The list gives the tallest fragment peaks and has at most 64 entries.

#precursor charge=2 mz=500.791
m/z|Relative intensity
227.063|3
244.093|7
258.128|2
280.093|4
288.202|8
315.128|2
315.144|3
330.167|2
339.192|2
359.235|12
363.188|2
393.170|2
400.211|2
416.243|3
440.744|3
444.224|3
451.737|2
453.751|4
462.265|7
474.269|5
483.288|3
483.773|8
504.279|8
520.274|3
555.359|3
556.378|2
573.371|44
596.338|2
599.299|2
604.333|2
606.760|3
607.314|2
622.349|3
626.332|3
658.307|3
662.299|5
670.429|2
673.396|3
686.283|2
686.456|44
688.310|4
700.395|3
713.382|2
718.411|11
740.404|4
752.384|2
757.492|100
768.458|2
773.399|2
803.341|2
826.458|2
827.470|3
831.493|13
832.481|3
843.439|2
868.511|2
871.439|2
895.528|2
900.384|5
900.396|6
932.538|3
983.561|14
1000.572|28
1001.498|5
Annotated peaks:
757.49,y6
573.37,y4
686.46,y5
1000.57,parent
359.24,y3
288.20,y2
244.09,b2
227.06,b2-NH3
555.36,y4-H2O
713.38,b6
868.51,y7-NH3
315.13,b3
826.46,b7
Best match: DQALK[hydroxyisobutyryl]ALR, 0.90
Monoisotopic mass: 999.5713 Da
Species: Mus musculus
Precursor neutral mass: 999.567 Da
Order not fixed by the main ion series: D1-Q2

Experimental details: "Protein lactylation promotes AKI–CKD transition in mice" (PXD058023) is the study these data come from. Sample source (organism): Mus musculus. Conditions of this sample: material: kidney. The proteins underwent trypsin digestion. The instrument used was timsTOF Pro. These are deconvoluted peaks, so an ion of higher charge, the precursor included, can appear at its 1+ m/z.